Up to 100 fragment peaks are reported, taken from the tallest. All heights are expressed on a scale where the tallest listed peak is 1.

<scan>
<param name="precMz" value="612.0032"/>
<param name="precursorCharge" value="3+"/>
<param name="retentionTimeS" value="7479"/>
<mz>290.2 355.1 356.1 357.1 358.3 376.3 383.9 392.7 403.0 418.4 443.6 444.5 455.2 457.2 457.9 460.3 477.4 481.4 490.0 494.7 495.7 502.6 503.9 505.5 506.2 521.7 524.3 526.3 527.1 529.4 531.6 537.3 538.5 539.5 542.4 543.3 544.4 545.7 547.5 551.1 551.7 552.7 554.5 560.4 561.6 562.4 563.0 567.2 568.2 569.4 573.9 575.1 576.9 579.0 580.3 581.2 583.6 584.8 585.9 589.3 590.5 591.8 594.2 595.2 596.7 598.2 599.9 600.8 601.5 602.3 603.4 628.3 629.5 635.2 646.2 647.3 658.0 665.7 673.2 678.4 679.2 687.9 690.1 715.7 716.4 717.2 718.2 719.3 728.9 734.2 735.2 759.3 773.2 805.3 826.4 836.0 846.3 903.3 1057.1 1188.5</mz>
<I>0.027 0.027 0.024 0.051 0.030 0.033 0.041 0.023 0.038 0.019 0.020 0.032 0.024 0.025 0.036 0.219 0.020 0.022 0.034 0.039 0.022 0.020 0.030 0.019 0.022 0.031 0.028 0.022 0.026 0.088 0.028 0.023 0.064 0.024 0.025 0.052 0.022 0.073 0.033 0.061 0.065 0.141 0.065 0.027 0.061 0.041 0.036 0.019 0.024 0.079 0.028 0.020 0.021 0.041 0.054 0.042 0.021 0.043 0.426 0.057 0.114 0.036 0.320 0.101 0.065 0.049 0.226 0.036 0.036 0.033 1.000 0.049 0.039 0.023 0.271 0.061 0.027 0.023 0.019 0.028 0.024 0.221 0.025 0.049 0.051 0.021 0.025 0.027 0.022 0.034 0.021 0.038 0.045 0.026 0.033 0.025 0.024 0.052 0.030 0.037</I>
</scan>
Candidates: {"(+229.16)-TIVATSEGSLWGLDR": "secure"}
Theoretical neutral mass: 1832.9835 Da
Share of listed intensity explained: 23%
Bonds covered: 6 of 14
From protein: cAMP-dependent protein kinase type II-alpha regulatory subunit (PRKAR2A, P13861)
Species: Homo sapiens
Observed mass: 1832.988 Da
Residues whose order the peaks leave open: T1-V3, A4-G8, G12-L13, D14-R15
Explained peaks: 290.2: y2 | 460.3: y4 | 646.2: y5 | 759.3: y6 | 846.3: y7 | 543.3: b3 | 687.9: b11++ | 529.4: b9-H2O++ | 585.9: b10-H2O++ | 544.4: b3 M+1 | 647.3: y5 M+1

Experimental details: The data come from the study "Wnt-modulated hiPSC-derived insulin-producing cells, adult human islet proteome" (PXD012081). Sample origin: Homo sapiens. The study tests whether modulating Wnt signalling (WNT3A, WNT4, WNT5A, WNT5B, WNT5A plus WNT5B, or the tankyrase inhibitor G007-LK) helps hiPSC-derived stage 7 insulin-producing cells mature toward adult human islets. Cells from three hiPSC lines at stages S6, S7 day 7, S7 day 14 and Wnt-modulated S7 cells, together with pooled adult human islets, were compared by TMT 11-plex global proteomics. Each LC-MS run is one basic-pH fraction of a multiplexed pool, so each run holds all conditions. Recorded for this sample: run type: fraction series; material: hiPSC-derived pancreatic endocrine cells and adult pancreatic islets (mixed in TMT pool); extract: basic pH reversed-phase peptide fraction. The sample was digested using trypsin. The fragmentation method was CID, and the measurements were made on Orbitrap Fusion. Fragments were measured at unit resolution, so match them within 0.5 m/z.